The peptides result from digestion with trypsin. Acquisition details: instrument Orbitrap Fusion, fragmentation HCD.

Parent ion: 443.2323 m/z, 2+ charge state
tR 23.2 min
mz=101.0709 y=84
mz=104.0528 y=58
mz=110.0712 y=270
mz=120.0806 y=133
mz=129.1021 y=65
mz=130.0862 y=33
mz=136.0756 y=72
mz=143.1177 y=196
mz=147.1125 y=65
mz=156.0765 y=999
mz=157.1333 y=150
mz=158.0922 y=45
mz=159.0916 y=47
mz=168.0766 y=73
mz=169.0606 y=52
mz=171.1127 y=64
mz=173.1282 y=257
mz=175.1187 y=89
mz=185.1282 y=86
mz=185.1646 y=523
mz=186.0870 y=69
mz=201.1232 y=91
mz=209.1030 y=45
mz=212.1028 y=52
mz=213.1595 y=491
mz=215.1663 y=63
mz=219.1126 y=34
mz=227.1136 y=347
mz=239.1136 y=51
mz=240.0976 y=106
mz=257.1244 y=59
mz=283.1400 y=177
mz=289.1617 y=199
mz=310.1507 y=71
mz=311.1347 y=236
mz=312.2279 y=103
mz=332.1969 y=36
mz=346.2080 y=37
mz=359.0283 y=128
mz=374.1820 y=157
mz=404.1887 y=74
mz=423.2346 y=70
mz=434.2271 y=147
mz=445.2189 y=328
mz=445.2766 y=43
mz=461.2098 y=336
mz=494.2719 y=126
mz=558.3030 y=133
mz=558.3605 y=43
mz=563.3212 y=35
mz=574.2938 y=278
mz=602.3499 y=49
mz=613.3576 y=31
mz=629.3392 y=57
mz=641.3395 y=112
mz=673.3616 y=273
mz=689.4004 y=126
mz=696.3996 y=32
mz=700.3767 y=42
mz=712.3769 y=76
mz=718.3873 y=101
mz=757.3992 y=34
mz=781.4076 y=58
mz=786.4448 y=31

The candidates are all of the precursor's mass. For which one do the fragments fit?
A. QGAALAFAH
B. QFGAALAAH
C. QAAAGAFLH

QGAALAFAH, candidate A.

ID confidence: 99%
Peak identities:
m/z 156.0765: y_1+
m/z 227.1136: y_2+
m/z 445.2189: y_4+
m/z 110.0712: imm H
m/z 311.1347: b_4-NH3+
m/z 374.1820: y_3+
m/z 157.1333: internal AL-CO
m/z 434.2271: parent-H2O++
m/z 120.0806: imm F
m/z 558.3030: y_5+
m/z 494.2719: b_6-H2O+
m/z 641.3395: b_7-H2O+
m/z 240.0976: b_3-NH3+
m/z 185.1282: internal AL
m/z 101.0709: a_1+
m/z 712.3769: b_8-H2O+
m/z 168.0766: b_2-H2O+
m/z 310.1507: b_4-H2O+
m/z 423.2346: b_5-H2O+
m/z 186.0870: b_2+
m/z 257.1244: b_3+
m/z 629.3392: y_6+
m/z 169.0606: b_2-NH3+
m/z 239.1136: b_3-H2O+
m/z 158.0922: a_2+
m/z 209.1030: y_2-H2O+
m/z 700.3767: y_7+
m/z 332.1969: internal LAF
m/z 757.3992: y_8+
m/z 219.1126: internal AF